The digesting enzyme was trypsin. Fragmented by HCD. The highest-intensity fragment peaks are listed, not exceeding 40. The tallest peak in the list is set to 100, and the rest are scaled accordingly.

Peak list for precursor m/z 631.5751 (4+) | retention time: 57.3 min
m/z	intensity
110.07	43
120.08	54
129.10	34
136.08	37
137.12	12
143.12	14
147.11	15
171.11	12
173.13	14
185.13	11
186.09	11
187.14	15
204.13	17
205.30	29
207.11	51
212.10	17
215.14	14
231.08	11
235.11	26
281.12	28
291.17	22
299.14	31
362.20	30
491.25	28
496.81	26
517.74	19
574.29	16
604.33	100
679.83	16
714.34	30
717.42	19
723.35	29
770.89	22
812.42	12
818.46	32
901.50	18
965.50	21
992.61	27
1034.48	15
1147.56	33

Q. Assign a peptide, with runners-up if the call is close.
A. SFTPHQQAHIPNSIM(ox)TILEASGK - secure, 99%

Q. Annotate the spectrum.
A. immonium H 110.07, immonium F 120.08, y1-H2O 129.10, y1 147.11, internal-TI-CO 187.14, y2 204.13, a2 207.11, internal-PN 212.10, internal-TI 215.14, b2 235.11, internal-PNS-H2O 281.12, y3 291.17, internal-PNS 299.14, y4 362.20, y5 491.25, b9++ 517.74, b10++ 574.29, y6 604.33, b12++ 679.83, b13-H2O++ 714.34, y7 717.42, b13++ 723.35, b14-H2O++ 770.89, y8 818.46, y9-CH4SO 901.50, y9 965.50, b9 1034.48, b10 1147.56

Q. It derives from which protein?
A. Symplekin (SYMPK, Q92797), residues 1081 to 1103.